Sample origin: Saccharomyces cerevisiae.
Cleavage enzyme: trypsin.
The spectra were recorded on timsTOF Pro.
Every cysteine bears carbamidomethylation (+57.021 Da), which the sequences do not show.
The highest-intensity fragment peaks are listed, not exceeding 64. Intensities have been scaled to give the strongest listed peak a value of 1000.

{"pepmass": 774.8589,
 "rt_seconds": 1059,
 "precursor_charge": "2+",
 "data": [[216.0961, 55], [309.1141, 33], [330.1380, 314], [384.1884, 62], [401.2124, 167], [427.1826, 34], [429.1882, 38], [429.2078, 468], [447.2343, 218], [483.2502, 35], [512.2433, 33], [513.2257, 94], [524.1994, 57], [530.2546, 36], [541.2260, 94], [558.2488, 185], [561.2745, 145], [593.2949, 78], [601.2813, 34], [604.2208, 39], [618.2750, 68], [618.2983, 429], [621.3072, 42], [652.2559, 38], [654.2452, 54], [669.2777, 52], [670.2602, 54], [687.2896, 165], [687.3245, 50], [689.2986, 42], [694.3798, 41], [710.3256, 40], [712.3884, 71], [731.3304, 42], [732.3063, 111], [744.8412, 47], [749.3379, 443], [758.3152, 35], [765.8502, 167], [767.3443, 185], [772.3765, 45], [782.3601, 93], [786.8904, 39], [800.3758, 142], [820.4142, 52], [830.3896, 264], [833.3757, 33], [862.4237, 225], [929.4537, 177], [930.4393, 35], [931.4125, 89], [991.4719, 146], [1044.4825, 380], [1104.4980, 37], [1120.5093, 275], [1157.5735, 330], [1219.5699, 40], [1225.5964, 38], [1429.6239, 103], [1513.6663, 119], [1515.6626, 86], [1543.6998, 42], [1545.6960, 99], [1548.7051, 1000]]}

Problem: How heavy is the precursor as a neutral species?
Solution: It comes to 1547.703 Da, via (m/z − 1.00728) × 2.

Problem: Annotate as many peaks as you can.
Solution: 447.2343 [y3], 561.2745 [y4], 618.2983 [y5], 749.3379 [y6], 862.4237 [y7], 991.4719 [y8], 1120.5093 [y9], 1219.5699 [y10], 216.0961 [b2], 330.1380 [b3], 429.2078 [b4], 558.2488 [b5], 687.2896 [b6], 800.3758 [b7], 931.4125 [b8], 601.2813 [y5-NH3], 732.3063 [y6-NH3], 541.2260 [b5-NH3], 669.2777 [b6-H2O], 670.2602 [b6-NH3], 782.3601 [b7-H2O], 401.2124 [a4], 530.2546 [a5], 772.3765 [a7], 765.8502 [parent-H2O^2], 1548.7051 [parent]

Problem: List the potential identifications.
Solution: TNNVEEIMGNWNK
Posterior probability: 0.99

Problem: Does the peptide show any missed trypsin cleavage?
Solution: No.

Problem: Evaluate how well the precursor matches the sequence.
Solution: Theory gives m/z 774.8592; the error is then -0.4 ppm.

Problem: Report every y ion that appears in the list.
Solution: y3, y4, y5, y6, y7, y8, y9 and y10.

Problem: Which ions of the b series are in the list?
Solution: b2, b3, b4, b5, b6, b7 and b8.